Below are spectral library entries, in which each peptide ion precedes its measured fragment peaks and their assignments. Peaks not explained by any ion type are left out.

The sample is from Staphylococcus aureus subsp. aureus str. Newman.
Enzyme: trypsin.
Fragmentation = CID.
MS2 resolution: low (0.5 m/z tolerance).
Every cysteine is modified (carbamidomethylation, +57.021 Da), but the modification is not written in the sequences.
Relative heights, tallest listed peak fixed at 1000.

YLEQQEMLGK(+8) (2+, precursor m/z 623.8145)
212.11|73 "y2"
249.16|287 "a2"
277.16|181 "b2"
325.24|85 "y3"
406.18|63 "b3"
456.34|105 "y4"
485.82|101 "y8^2+"
534.40|61 "b4"
542.36|117 "y9^2+"
585.40|153 "y5"
614.72|336 "prec-18^2+"
662.33|59 "b5"
696.45|44 "y6-17"
713.46|214 "y6"
791.53|62 "b6"
824.54|64 "y7-17"
841.55|336 "y7"
922.49|98 "b7"
952.56|63 "y8-18"
953.58|64 "y8-17"
970.57|1000 "y8"
1035.69|171 "b8"
1083.67|62 "y9"
1092.61|50 "b9"
Probability: 0.99

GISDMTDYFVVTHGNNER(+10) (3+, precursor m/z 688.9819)
504.28|21 "b5"
626.40|100 "y16-18^3+"
632.47|62 "y16^3+"
673.61|44 "y11^2+"
731.03|66 "y12^2+"
781.57|272 "y13^2+"
847.09|170 "y14^2+"
904.53|161 "y15^2+"
939.13|125 "y16-18^2+"
948.13|1000 "y16^2+"
Probability: 0.99

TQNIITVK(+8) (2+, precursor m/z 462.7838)
230.06|244 "b2"
355.32|140 "y3"
412.36|78 "y7^2+"
429.31|74 "a4"
440.34|81 "b4-17"
453.59|873 "prec-18^2+"
468.35|60 "y4"
570.56|111 "b5"
581.40|173 "y5"
695.50|1000 "y6"
752.50|85 "b7-18"
Probability: 0.99

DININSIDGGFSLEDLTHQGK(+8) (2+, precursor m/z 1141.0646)
477.31|167 "y4"
691.55|255 "y6"
753.59|97 "b7-17"
806.60|225 "y7"
856.80|95 "y16^2+"
913.82|176 "y17^2+"
935.69|124 "y8"
1027.30|423 "y19^2+"
1083.90|267 "y20^2+"
1282.86|182 "y11"
1339.80|205 "y12"
1396.75|1000 "y13"
1397.78|469 "y13 iso1"
1511.80|744 "y14"
1512.80|371 "y14 iso1"
1624.97|134 "y15"
1712.01|182 "y16"
1713.01|108 "y16 iso1"
1825.98|242 "y17"
1827.08|207 "y17 iso1"
1942.06|94 "b18"
1943.10|102 "b18 iso1"
Probability: 0.99